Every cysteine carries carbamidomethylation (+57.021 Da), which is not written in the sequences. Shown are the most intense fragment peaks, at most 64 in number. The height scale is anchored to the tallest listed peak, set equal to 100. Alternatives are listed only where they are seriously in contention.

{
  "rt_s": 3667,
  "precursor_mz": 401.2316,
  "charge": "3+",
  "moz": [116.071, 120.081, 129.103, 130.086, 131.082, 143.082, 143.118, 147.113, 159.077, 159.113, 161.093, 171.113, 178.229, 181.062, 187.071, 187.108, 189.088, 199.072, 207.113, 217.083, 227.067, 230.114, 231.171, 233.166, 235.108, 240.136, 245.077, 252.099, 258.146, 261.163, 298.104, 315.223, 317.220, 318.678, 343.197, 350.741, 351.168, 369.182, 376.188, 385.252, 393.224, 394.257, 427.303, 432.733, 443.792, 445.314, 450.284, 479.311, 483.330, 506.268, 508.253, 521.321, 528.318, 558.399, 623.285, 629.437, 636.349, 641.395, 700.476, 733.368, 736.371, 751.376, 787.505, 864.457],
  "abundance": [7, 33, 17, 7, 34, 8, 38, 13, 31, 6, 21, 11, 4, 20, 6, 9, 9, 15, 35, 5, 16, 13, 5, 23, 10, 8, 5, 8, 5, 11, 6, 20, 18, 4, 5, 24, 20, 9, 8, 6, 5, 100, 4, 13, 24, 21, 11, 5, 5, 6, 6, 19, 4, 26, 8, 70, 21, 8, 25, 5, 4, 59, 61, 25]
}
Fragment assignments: y1-H2O = 129.103, y1-NH3 = 130.086, internal SA-CO = 131.082, internal AA = 143.082, internal AV-CO = 143.118, y1 = 147.113, internal SA = 159.077, y3^2 = 159.113, internal AV = 171.113, internal DA = 187.071, internal VS = 187.108, a2 = 217.083, b2-H2O = 227.067, internal SAA = 230.114, internal AVS-H2O = 240.136, b2 = 245.077, internal AVS = 258.146, b3-H2O = 298.104, y6^2 = 315.223, y3 = 317.220, internal SAAL = 343.197, y7^2 = 350.741, y8-H2O^2 = 385.252, y8^2 = 394.257, y4-H2O = 427.303, y9^2 = 443.792, y4 = 445.314, y10^2 = 479.311, y5 = 558.399, y6 = 629.437, y7 = 700.476, y8 = 787.505
Putative peptide: EDAVSAALKGLK (confident)
Modified residues: none
Formula: C52H92N14O18
Calculated mass: 1200.6714 Da
Precursor mass error: +1.3 ppm
Explained intensity: 59%
Backbone bonds with an ion: 9 of 11
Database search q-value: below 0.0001
Order taken from the database: E1-D2, G10-L11

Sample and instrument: The sample was digested using trypsin. Instrument = Orbitrap Fusion Lumos; fragmentation = HCD.